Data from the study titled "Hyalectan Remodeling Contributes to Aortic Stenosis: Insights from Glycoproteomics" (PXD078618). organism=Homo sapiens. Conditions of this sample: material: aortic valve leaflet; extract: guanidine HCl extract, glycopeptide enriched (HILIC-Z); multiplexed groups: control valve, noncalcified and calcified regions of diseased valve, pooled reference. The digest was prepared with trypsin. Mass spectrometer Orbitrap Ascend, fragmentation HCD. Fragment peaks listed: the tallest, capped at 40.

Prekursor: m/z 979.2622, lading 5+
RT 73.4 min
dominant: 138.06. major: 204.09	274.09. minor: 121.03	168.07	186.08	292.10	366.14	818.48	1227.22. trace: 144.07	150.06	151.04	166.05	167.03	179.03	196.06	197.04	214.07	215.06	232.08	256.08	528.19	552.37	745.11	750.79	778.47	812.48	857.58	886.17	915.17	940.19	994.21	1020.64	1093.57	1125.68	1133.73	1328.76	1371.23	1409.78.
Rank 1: [TMTpro]-LLQVVYLHSNN[Glycan:HexNAc4Hex5Fuc1NeuAc3]ITK[TMTpro] [90%]
PTMs: a TMTpro tag on the N-terminus, an N-glycan of composition HexNAc4Hex5Fuc1NeuAc3 on N11 and a TMTpro tag on K14
Elemental formula: C192[13C]14H337N29[15N]4O100
Precursor mass error: +2.0 ppm
Matched intensity: 81%
Species: Homo sapiens
Measured neutral mass: 4891.275 Da
Peak assignments:
ion	m/z
HexNAc fragment	138.06
HexNAc fragment	144.07
HexNAc-2H2O	168.07
HexNAc-H2O	186.08
HexNAc	204.09
NeuAc-H2O	274.09
NeuAc	292.10
HexHexNAc	366.14
Hex2HexNAc	528.19
y2	552.37
Y0+++	750.79
Y1+++	818.48
b5	857.58
Y2+++	886.17
Y3+++	940.19
Y4+++	994.21
b6	1020.64
Y0++	1125.68
b7	1133.73
Y1++	1227.22
Y2++	1328.76
Y3++	1409.78